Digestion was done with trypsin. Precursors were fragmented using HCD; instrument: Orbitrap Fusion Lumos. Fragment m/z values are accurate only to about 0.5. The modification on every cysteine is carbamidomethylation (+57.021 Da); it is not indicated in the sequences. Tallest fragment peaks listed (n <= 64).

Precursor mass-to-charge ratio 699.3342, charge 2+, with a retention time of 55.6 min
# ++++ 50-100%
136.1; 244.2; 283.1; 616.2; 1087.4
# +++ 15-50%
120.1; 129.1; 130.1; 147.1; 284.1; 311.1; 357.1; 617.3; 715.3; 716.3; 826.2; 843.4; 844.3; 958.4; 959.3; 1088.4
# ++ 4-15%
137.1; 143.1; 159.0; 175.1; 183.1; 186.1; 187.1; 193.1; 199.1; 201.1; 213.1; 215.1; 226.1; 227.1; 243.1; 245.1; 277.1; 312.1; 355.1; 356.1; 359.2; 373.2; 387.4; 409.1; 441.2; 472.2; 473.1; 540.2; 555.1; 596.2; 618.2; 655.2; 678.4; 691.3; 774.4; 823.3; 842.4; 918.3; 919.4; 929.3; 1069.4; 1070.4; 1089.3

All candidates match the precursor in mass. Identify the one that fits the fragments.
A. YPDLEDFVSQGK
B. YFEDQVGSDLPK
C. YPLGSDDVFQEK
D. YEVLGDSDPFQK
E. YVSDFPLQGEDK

Answer: B, YFEDQVGSDLPK. Number of matched b and y ions: 2 for A, 12 for B, 3 for C, 2 for D and 2 for E.

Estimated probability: 0.99
Labelled peaks:
y1	147.1
y2	244.2
y3	357.1
y4	472.2
y6	616.2
y7	715.3
y8	843.4
y9	958.4
y10	1087.4
b2	311.1
b4	555.1
y1-H2O	129.1
y2-H2O	226.1
a2	283.1
a5	655.2
immonium F	120.1
y6 iso1	617.3
y7 iso1	716.3
y9 iso1	959.3
y10 iso1	1088.4